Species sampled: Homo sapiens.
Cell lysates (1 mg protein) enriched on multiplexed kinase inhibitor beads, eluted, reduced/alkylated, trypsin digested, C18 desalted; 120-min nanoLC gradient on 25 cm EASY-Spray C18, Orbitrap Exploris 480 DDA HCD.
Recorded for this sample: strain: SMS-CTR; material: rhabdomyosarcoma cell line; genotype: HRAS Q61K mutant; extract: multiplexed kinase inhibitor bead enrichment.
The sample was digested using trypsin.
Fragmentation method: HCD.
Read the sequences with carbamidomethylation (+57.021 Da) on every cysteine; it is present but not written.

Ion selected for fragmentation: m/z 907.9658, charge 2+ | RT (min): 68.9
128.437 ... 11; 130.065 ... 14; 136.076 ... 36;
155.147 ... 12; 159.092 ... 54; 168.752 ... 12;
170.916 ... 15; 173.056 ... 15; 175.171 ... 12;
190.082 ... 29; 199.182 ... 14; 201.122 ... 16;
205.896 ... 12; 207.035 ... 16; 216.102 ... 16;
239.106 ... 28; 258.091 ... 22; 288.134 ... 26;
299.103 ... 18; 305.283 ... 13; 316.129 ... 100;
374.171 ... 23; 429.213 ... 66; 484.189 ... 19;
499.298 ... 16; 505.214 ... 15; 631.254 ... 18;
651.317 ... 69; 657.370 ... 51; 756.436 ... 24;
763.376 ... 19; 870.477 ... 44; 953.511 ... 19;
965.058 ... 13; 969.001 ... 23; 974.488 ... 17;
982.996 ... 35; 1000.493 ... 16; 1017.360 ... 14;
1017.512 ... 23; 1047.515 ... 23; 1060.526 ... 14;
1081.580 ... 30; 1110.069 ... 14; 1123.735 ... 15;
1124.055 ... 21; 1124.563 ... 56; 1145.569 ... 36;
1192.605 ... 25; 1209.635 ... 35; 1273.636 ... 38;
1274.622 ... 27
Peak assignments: {"159.092": "W immonium", "288.134": "a2", "316.129": "b2", "429.213": "b3", "499.298": "y4", "657.370": "y6", "756.436": "y7", "870.477": "y8", "953.511": "y9-CH4SO", "1000.493": "y9-NH3", "1017.512": "y9", "1081.580": "y10-CH4SO", "1145.569": "y10", "1209.635": "y11-CH4SO", "1273.636": "y11"}
First choice: WELLQQM[Oxidation]NVGTRPIN, confident, 99%
PTMs: oxidation on M7
Formula: C79H127N23O24S
Calculated mass: 1813.9145 Da
Error: +1.4 ppm
Matched intensity: 43%
Bond coverage: 9 of 14
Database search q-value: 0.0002
Protein match: Keratin, type II cytoskeletal 2 epidermal (KRT2, P35908)
Position in protein: 210-224
Organism: Homo sapiens
Precursor neutral mass: 1813.917 Da
Residues the ladder does not order: W1-E2, G10-T11, R12-N15